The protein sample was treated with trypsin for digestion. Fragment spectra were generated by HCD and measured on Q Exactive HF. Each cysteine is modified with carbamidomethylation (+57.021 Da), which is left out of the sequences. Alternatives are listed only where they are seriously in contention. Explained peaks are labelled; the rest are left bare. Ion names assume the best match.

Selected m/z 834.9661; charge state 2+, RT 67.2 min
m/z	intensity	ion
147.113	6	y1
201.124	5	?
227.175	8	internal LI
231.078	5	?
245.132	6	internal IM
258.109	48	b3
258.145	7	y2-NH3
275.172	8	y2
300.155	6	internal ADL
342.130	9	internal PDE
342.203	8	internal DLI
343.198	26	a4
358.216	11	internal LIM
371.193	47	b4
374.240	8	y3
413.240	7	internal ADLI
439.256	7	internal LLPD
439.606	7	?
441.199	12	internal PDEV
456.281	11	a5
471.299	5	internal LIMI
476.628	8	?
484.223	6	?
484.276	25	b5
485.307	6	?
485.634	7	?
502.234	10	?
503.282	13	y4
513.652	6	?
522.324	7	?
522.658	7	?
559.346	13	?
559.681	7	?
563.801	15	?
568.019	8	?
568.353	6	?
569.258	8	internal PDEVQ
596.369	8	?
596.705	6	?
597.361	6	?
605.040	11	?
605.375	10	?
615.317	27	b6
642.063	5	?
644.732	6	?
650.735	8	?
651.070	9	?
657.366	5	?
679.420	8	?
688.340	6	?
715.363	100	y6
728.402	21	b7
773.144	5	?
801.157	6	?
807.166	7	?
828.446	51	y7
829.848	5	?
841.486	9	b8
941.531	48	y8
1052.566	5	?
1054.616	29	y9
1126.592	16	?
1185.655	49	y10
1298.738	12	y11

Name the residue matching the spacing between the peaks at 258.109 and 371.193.
Difference 113.084, in line with leucine or isoleucine (L/I) (residue mass 113.084).

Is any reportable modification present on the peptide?
No, none.

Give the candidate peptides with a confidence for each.
AADLIMILLPDEVQK
Match confidence: 99%

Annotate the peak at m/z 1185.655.
Peak m/z 1185.655 -> y10: the last 10 residues (MILLPDEVQK), charge 1+.